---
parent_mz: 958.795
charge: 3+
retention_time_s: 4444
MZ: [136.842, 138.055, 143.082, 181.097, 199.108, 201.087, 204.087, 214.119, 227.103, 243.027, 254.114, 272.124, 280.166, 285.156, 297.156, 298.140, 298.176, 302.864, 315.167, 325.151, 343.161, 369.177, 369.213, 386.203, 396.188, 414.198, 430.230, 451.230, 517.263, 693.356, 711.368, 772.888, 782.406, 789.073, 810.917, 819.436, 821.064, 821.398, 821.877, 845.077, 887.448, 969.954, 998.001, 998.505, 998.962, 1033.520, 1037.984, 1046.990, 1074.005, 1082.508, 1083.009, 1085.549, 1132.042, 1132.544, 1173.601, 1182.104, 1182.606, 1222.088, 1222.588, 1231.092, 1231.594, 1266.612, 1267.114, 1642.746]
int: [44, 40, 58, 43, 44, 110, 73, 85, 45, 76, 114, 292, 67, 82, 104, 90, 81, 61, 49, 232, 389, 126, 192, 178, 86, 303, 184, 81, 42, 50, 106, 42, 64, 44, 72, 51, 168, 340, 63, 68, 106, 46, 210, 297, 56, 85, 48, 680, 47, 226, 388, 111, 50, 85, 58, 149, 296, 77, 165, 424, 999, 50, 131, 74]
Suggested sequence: EAAAAPTVAPGPAQPGHVS(+79.97)PTPATTSPGEK
Confidence: highly likely, 90%
PTMs: phosphorylation on S19
Molecular formula: C121H193N34O45P
Bonds covered: 13 of 29
Observed mass: 2873.363 Da
Order not fixed by the main ion series: E1-A2, P6-T7, P10-G11, P12-Q14, P15-S19, P20-T21, P22-T25, P27-K30
What each peak is:
430.230: y_4
517.263: y_5
887.448: y_9
1085.549: y_11
1642.746: y_16
821.877: y_16^2+
969.954: y_19^2+
1046.990: y_21^2+
1082.508: y_22^2+
1132.042: y_23^2+
1231.092: y_25^2+
1266.612: y_26^2+
201.087: b_2
272.124: b_3
343.161: b_4
414.198: b_5
711.368: b_8
782.406: b_9
315.167: y_3-H2O
772.888: y_16-H3PO4^2+
998.001: y_21-H3PO4^2+
1037.984: y_21-H2O^2+
1074.005: y_22-NH3^2+
1182.104: y_25-H3PO4^2+
1222.088: y_25-H2O^2+
1222.588: y_25-NH3^2+
254.114: b_3-H2O
325.151: b_4-H2O
396.188: b_5-H2O
693.356: b_8-H2O
386.203: a_5
143.082: internal-AA
181.097: internal-PT-H2O
199.108: internal-PT
214.119: internal-AAA
280.166: internal-PTV-H2O
285.156: internal-AAAA
297.156: internal-PAQ
298.176: internal-PTV
369.213: internal-APTV
451.230: internal-PGPAQ
998.505: y_21-H3PO4^2+ M+1
1083.009: y_22^2+ M+1
1132.544: y_23^2+ M+1
1182.606: y_25-H3PO4^2+ M+1
1231.594: y_25^2+ M+1
1267.114: y_26^2+ M+1

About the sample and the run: Sample origin: Homo sapiens. Conditions of this sample: material: brain tissue, entorhinal cortex; clinical group: Alzheimer's disease (Braak stage III-IV); extract: Fe(III)-IMAC phosphopeptide enrichment. The proteins underwent trypsin digestion. Spectra were recorded on Q Exactive HF using HCD fragmentation.